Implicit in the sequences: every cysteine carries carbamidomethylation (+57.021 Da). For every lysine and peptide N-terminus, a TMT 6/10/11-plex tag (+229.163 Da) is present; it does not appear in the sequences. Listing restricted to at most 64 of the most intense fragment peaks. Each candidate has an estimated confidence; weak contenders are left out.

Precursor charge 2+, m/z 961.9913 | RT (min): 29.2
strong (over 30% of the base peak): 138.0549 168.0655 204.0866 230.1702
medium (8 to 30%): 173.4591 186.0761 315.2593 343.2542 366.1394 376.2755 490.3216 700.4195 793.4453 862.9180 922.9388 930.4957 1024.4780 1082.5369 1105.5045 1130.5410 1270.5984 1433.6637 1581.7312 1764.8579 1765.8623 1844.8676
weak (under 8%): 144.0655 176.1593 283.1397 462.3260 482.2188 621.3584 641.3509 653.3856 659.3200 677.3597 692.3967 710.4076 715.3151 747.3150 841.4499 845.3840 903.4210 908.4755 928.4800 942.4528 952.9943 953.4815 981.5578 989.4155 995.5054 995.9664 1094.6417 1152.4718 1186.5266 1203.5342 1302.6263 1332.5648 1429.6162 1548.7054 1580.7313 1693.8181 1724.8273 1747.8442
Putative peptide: LFYGMSSDTAMNK [0.99]
PTMs: only the fixed ones | Precursor error: -0.2 ppm | Backbone bonds with an ion: 12 of 12 | Protein: GMP reductase 1 (GMPR, P36959) | Residues: 265-277 | Taxon: Homo sapiens | Precursor neutral mass: 1921.968 Da | Order taken from the database: none
Fragment matches:
cleaved tag 230.1702
b2 490.3216
b1 343.2542
y5 793.4453
y1 376.2755
b11 1433.6637
y10 1270.5984
b8 1130.5410
a1 315.2593
y12 13C 1581.7312
y8 1082.5369
b3 653.3856
y12 1580.7313
b4 710.4076
y3 621.3584
b5 841.4499
precursor-17^2+ 953.4815
b10 1302.6263
y7 995.5054
y4 692.3967
precursor-18^2+ 952.9943
y6 908.4755
b6 928.4800
a2 462.3260

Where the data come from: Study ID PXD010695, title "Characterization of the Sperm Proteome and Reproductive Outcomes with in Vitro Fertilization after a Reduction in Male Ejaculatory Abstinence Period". Species of origin: Homo sapiens. The digesting enzyme was trypsin. Precursors were fragmented using HCD; instrument: Orbitrap Fusion.